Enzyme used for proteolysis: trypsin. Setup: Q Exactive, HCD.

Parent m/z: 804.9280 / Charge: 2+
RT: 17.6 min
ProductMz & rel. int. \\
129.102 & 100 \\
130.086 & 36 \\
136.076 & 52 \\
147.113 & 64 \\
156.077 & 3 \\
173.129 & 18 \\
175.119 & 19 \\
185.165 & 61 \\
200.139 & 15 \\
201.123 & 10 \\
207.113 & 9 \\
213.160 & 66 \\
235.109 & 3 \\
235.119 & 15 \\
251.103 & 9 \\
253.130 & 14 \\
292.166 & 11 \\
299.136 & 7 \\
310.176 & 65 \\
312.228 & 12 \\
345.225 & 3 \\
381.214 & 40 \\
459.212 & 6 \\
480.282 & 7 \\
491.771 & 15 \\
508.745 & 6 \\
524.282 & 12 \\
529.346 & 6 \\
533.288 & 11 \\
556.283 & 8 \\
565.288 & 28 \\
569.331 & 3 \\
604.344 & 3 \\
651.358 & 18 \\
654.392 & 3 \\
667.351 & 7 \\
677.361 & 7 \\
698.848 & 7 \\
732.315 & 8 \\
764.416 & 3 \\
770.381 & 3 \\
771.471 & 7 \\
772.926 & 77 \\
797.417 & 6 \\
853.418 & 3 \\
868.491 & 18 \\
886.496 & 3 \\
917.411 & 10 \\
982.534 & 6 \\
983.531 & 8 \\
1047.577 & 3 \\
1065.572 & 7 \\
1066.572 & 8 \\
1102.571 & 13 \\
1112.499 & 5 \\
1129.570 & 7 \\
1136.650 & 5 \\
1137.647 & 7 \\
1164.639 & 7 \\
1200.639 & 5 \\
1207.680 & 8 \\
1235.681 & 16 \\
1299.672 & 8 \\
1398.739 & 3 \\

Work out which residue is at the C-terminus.
Residue: lysine (K).

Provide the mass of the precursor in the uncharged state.
The calculation (m/z − 1.00728) × 2 returns 1607.841 Da.

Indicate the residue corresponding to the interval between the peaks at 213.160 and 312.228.
The spacing comes out at 99.068. That corresponds to valine (V), residue mass 99.068.

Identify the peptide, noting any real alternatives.
IVVADRVDNM(ox)VAYK [0.99]

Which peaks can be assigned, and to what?
y1-H2O 129.102; y1-NH3 130.086; immonium Y 136.076; y1 147.113; a2 185.165; internal AY-CO 207.113; b2 213.160; internal AY 235.109; y2-H2O 292.166; y2 310.176; b3 312.228; y3 381.214; y4 480.282; b9(2+) 491.771; y9-CH4SO(2+) 524.282; y9(2+) 556.283; b10(2+) 565.288; b6 654.392; y6-CH4SO 677.361; y12(2+) 698.848; p-CH4SO(2+) 772.926; b8 868.491; b9 982.534; b10-CH4SO 1065.572; b10-CH4SO+i 1066.572; b10 1129.570; b11-CH4SO 1164.639; b12-CH4SO 1235.681; b12 1299.672; b13-CH4SO 1398.739

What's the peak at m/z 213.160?
The ion observed at m/z 213.160 is b2. It represents the first 2 residues (IV), charge 1+.

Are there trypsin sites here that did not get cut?
1, on the C-terminal side of R6.

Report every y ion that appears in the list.
y1, y2, y3, y4, y9 and y12.

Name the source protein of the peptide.
Porin OmpU (ompU, A0ABD4QS01), residues 139 to 152.